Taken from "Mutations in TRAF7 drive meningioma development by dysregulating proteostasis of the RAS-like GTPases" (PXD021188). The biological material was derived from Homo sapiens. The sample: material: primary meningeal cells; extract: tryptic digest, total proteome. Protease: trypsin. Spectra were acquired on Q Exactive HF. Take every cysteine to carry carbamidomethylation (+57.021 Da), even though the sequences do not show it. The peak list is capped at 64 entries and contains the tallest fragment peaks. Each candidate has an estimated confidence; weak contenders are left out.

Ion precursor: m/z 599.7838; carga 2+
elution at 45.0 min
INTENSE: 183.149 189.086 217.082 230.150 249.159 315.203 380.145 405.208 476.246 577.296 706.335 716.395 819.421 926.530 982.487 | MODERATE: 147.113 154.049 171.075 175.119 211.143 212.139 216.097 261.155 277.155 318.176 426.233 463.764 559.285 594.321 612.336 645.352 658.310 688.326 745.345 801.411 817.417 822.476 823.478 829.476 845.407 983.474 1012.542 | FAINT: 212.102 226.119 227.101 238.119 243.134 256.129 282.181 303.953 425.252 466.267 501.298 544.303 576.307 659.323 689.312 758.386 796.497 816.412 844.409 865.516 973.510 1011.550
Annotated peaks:
- y1, 147.113
- a2, 189.086
- int ASG, 216.097
- b2, 217.082
- int IE, 243.134
- int YI-28, 249.159
- y2, 261.155
- int YI, 277.155
- y3, 318.176
- b3, 380.145
- y4, 405.208
- y5, 476.246
- y6-18, 559.285
- y6, 577.296
- y7-18, 688.326
- y7-17, 689.312
- y7, 706.335
- y8-18, 801.411
- y8, 819.421
- y9, 982.487
Peptide candidates:
#1 SEYIETASGNK, 99%
Mods: none; Molecular formula: C50H79N13O21; Calculated mass: 1197.5513 Da; Precursor mass error: +1.4 ppm; Bond coverage: 9 of 10; Organism: Homo sapiens; Stretches of unproven order: S1-E2